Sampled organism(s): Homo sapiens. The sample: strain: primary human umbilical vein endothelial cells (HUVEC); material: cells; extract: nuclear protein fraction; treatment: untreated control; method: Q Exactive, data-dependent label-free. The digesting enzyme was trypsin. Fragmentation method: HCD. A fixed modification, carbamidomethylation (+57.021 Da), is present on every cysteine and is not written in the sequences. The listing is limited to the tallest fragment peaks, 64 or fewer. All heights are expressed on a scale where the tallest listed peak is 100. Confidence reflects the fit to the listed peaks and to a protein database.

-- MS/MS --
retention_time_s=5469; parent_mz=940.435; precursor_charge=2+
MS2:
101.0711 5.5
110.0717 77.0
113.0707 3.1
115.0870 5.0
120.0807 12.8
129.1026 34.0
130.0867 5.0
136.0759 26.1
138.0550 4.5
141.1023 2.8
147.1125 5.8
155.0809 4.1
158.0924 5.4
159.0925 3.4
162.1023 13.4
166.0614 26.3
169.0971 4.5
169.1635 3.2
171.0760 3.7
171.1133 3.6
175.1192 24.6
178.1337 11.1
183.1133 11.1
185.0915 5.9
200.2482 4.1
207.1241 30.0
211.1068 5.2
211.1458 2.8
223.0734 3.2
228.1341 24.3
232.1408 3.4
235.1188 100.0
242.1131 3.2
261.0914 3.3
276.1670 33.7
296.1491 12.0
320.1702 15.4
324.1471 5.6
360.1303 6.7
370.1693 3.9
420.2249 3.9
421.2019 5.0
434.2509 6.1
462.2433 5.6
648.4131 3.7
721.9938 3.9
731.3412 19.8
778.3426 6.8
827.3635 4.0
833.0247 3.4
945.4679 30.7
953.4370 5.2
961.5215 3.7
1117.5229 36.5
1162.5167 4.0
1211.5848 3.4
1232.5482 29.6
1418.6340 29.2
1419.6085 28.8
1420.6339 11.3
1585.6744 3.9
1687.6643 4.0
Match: LNPHWDGDTIYYETR (very high, 99%)
Modifications: none; Chemical formula: C85H118N22O27; Explained intensity: 64%; Protein match: Peroxidasin homolog (PXDN, Q92626); Location: 1005-1019; Taxon: Homo sapiens; Precursor neutral mass: 1878.855 Da; Order not fixed by the main ion series: L1-N2, G7-D8, T9-I10, Y11-E13
Matched peaks: [(175.1192, "y1+ +R"), (276.1670, "y2+ +T"), (731.3412, "y5+ +YYE"), (945.4679, "y7+ +TI"), (1117.5229, "y9+ +GD"), (1232.5482, "y10+ +D"), (1418.6340, "y11+ +W"), (778.3426, "y12++ +H"), (228.1341, "b2+ +LN"), (462.2433, "b4+ +PH"), (158.0924, "y1-NH3+"), (211.1068, "b2-NH3+"), (434.2509, "a4+"), (207.1241, "internal PH-CO"), (235.1188, "internal PH"), (296.1491, "internal HW-CO"), (324.1471, "internal HW"), (421.2019, "internal PHW"), (110.0717, "imm H"), (136.0759, "imm Y"), (159.0925, "imm W")]